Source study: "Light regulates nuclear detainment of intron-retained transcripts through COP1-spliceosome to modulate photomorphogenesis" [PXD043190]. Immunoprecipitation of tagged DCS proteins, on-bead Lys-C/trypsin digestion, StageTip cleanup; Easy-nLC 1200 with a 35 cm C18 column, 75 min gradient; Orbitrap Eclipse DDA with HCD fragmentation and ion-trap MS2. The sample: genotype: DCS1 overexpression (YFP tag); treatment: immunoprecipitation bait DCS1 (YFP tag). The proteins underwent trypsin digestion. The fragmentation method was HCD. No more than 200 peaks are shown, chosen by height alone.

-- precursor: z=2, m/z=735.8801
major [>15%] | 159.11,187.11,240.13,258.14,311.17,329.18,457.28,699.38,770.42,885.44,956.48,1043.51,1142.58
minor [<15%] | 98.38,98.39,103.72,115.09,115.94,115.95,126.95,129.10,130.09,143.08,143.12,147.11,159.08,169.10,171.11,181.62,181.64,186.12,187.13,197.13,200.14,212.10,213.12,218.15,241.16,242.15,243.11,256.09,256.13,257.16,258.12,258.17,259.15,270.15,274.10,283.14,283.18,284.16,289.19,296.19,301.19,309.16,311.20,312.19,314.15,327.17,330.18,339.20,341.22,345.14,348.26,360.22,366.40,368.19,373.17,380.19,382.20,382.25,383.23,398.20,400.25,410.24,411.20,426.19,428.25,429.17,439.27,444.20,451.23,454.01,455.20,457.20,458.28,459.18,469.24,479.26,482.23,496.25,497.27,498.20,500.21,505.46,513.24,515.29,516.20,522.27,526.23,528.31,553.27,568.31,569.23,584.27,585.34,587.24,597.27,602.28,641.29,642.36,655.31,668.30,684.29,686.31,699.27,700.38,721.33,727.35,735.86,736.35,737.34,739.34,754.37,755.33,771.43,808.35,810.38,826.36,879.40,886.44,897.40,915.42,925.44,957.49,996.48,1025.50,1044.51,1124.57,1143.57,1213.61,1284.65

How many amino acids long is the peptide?
Number of residues: 18.

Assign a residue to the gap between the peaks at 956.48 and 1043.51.
Spacing 87.03 -> serine (S), residue mass 87.03.

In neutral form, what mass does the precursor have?
1469.746 Da, the result of (m/z minus 1.00728) times 2.

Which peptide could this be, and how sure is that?
SVAAVSADAGGGAPAAAK (99%)

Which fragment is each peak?
147.11 y1 +K; 218.15 y2 +A; 289.19 y3 +A; 360.22 y4 +A; 457.28 y5 +P; 528.31 y6 +A; 585.34 y7 +G; 642.36 y8 +G; 699.38 y9 +G; 770.42 y10 +A; 885.44 y11 +D; 956.48 y12 +A; 1043.51 y13 +S; 1142.58 y14 +V; 1213.61 y15 +A; 1284.65 y16 +A; 187.11 b2 +SV; 258.14 b3 +A; 329.18 b4 +A; 428.25 b5 +V; 515.29 b6 +S; 129.10 y1-H2O; 130.09 y1-NH3; 200.14 y2-H2O; 1025.50 y13-H2O; 1124.57 y14-H2O; 169.10 b2-H2O; 240.13 b3-H2O; 311.17 b4-H2O; 410.24 b5-H2O; 497.27 b6-H2O; 568.31 b7-H2O; 754.37 b9-H2O; 925.44 b12-H2O; 996.48 b13-H2O; 159.11 a2; 301.19 a4; 400.25 a5; 115.09 int AA-CO; 143.08 int AA; 143.12 int VA-CO; 159.08 int SA; 171.11 int VA; 242.15 int VAA; 243.11 int AGGG; 256.09 int SAD-H2O; 274.10 int SAD; 283.14 int GGAP; 341.22 int VAAV; 345.14 int SADA; 373.17 int VSAD; 259.15 b3 iso1; 330.18 b4 iso1; 458.28 y5 iso1; 700.38 y9 iso1; 886.44 y11 iso1; 957.49 y12 iso1; 1044.51 y13 iso1; 1143.57 y14 iso1

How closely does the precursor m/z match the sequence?
The m/z calculates to 735.8810, so the error is -1.2 ppm.